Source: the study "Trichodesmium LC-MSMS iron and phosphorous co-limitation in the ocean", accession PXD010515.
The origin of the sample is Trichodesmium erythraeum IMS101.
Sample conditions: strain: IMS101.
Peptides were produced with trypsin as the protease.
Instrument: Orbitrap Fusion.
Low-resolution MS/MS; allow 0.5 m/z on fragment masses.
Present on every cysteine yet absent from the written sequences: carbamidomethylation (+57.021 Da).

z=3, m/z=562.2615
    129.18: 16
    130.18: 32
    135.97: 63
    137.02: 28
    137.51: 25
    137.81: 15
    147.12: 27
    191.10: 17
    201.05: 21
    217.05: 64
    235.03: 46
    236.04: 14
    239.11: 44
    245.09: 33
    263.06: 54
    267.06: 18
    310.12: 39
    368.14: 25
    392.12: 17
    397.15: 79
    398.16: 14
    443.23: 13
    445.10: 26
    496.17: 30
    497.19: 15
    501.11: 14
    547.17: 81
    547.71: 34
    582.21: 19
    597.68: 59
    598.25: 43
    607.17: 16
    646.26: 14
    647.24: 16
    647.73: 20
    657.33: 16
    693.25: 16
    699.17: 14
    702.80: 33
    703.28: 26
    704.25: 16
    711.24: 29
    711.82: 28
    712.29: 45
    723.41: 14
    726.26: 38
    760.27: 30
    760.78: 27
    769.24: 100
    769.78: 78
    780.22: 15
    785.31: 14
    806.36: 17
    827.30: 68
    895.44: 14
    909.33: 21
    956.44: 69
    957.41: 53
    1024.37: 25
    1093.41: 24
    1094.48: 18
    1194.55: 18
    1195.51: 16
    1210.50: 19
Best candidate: FDEVTHETTEVSYK
Posterior probability: 99%
Competing matches: n/a
Modified residues: none
Formula: C74H109N17O28
Monoisotopic mass: 1683.7628 Da
Intensity explained: 53%
Backbone bonds with an ion: 12 of 13
Organism: Trichodesmium erythraeum
Marked peaks: immonium Y at 135.97, y1 at 147.12, a2 at 235.03, b2-H2O at 245.09, b2 at 263.06, y2 at 310.12, b3 at 392.12, y3 at 397.15, y3 isotope at 398.16, y4 at 496.17, y9 2+ at 547.17, y10 2+ at 597.68, y5-H2O at 607.17, y11 2+ at 647.73, b6-H2O at 711.24, y12 2+ at 712.29, y6 at 726.26, y13 2+ at 769.24, y7 at 827.30, y8 at 956.44, y8 isotope at 957.41, y9 at 1093.41, y9 isotope at 1094.48, y10 at 1194.55, y10 isotope at 1195.51